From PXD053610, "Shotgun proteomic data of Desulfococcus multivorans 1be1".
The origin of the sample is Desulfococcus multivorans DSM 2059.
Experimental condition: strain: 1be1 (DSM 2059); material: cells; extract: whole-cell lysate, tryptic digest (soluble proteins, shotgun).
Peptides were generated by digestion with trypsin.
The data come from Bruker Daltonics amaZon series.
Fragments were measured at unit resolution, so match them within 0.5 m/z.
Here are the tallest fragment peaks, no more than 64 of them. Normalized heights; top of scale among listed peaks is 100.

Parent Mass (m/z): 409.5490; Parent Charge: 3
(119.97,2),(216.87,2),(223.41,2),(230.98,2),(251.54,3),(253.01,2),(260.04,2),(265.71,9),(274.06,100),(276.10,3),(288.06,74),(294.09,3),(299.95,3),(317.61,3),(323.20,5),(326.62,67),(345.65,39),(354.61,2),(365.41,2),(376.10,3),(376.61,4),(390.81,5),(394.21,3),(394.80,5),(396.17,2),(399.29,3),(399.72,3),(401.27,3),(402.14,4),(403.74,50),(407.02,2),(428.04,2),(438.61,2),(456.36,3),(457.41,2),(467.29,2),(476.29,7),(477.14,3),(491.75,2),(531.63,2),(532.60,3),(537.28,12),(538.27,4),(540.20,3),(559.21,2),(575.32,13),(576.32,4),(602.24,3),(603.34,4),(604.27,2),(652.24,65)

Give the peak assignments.
294.09	y2
537.28	y4
652.24	y5
326.62	y5++
575.32	b5
288.06	b5++
345.65	b6++
403.74	prec-H2O+++
538.27	y4 isotope
576.32	b5 isotope

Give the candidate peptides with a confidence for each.
  FKEAVDENFK	near certain

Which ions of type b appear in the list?
b5 and b6.